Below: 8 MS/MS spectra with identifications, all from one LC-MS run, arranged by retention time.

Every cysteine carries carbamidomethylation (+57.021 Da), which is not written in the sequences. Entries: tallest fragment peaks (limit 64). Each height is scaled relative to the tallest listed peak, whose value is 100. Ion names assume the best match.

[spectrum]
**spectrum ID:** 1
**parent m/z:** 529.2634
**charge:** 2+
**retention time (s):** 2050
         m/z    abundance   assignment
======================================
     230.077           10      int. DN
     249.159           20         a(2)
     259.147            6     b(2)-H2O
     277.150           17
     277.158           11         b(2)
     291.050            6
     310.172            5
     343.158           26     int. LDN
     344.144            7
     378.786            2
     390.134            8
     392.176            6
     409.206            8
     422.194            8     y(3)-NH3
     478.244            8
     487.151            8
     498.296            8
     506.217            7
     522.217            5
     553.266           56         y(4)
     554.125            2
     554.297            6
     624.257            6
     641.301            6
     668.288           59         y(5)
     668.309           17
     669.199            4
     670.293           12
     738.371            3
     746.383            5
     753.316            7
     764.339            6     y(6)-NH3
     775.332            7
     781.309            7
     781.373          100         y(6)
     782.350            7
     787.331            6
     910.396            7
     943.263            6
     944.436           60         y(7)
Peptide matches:
#1 IYLDNYEK (firm, 99%)
Mass error: -0.5 ppm
Bond coverage: 4 of 7

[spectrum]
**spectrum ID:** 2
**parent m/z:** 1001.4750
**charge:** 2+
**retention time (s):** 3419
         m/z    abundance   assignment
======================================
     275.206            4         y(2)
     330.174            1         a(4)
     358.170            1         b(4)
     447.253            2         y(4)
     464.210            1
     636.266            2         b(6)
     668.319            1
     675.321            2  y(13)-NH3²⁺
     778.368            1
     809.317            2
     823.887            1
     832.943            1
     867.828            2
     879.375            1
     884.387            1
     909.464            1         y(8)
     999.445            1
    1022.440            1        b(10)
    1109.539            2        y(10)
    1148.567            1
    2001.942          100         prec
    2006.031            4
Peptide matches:
#1 SGNVYDSLGEAYLADGDKK (good, 90%)
Mass error: +1.4 ppm
Bond coverage: 7 of 18

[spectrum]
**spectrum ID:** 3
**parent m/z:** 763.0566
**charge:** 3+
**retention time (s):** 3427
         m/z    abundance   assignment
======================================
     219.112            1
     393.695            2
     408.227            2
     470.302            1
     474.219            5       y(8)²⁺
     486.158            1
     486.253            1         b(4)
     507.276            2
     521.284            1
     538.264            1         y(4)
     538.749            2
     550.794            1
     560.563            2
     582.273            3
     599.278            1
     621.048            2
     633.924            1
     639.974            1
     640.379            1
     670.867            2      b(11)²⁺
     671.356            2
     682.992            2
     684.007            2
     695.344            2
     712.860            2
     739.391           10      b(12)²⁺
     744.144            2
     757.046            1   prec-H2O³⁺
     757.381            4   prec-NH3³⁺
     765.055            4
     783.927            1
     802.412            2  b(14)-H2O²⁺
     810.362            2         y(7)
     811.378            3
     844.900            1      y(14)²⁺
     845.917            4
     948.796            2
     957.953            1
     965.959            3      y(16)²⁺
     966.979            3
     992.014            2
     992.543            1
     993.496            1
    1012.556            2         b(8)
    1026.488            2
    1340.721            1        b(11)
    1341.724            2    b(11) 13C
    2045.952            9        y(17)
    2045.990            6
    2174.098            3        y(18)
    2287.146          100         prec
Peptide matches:
#1 LKDELYHIISQHSGQSFER (firm, 99%)
Mass error: +3.8 ppm
Bond coverage: 9 of 18

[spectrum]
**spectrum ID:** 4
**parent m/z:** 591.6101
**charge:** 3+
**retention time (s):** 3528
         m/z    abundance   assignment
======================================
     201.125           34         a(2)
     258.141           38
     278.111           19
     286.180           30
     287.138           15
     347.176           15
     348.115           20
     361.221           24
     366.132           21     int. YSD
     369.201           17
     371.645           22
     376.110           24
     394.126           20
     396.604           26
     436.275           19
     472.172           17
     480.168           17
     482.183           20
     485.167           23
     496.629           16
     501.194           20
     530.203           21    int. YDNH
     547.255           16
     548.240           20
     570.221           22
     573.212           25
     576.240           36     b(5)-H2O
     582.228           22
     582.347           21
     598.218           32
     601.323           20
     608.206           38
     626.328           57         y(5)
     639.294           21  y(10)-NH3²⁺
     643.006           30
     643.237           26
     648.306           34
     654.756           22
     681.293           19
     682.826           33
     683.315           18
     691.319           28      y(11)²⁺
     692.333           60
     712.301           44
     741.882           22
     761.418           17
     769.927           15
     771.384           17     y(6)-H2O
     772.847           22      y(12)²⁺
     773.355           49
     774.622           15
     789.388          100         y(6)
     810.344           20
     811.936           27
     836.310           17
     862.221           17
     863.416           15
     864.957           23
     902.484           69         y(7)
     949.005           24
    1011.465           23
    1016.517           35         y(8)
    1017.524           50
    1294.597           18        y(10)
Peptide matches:
#1 DLYSDYNIYDNHLK (firm, 99%)
Mass error: +1.8 ppm
Bond coverage: 7 of 13

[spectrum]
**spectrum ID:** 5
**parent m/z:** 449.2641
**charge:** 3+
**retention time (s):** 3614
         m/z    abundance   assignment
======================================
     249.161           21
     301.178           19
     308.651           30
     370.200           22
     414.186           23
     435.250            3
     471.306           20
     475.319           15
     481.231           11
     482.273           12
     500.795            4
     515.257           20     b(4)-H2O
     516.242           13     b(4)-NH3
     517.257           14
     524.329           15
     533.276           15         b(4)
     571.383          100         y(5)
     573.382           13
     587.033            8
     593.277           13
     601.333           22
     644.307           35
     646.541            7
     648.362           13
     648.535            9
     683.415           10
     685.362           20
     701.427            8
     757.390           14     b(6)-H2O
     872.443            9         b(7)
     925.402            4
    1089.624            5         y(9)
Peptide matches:
#1 QKFEIEPLLTK (good, 90%)
Mass error: +3.8 ppm
Bond coverage: 4 of 10

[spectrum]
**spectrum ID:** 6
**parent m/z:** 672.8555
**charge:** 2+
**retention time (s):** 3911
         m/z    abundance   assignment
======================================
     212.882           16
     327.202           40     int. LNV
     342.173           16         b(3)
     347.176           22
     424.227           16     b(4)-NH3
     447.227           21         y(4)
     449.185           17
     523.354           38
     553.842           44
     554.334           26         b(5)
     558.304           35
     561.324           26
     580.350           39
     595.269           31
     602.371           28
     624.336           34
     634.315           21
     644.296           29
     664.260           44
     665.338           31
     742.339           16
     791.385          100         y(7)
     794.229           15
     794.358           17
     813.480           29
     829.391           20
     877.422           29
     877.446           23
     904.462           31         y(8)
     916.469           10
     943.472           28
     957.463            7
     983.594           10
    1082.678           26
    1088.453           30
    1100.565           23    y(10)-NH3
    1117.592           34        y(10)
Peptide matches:
#1 NLNVLACIGNTR (good, 90%)
Mass error: -1.1 ppm
Bond coverage: 5 of 11

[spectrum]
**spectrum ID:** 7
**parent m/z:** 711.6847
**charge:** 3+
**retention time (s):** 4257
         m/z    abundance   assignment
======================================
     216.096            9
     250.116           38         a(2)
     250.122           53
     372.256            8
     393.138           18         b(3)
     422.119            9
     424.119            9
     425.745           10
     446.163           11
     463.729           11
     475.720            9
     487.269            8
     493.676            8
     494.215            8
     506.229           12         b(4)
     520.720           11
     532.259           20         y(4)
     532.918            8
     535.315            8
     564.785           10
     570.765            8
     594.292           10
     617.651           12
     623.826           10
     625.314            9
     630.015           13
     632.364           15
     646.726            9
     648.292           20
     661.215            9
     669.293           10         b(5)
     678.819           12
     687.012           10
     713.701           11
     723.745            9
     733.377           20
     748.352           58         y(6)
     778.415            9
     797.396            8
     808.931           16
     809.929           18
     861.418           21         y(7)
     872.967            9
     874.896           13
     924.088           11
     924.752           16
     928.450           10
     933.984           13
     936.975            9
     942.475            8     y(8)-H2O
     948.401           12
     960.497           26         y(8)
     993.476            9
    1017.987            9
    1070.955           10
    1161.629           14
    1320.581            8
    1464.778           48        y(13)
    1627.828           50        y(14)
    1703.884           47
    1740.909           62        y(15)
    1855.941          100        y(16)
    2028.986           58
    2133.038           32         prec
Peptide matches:
#1 NYDLYGGYKVVLTDYHGR (good, 90%)
Mass error: -0.2 ppm
Bond coverage: 8 of 17

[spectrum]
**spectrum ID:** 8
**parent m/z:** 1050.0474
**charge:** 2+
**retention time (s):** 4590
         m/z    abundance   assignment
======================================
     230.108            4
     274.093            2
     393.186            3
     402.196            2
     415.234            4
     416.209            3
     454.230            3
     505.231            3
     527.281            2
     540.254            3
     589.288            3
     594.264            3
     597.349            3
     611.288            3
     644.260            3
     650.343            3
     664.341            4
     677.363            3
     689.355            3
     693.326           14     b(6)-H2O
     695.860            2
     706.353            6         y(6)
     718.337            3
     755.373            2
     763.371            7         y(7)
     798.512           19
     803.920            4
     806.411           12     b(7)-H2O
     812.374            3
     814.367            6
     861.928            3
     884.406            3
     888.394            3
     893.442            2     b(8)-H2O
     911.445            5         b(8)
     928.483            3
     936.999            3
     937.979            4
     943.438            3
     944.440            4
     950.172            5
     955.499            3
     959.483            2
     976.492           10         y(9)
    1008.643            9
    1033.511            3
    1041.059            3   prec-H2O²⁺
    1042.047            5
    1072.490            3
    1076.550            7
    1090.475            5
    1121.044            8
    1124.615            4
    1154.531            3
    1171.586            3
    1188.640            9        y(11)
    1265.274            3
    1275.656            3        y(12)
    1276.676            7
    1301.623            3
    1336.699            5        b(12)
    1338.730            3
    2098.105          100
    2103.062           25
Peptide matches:
#1 EVYFATISIVNVGGPQNYK (good, 90%)
Mass error: +3.2 ppm
Bond coverage: 5 of 18

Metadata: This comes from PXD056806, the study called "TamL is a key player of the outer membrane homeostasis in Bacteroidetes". Taxon: Flavobacterium johnsoniae. Digest: trypsin. The spectra were recorded on timsTOF Pro.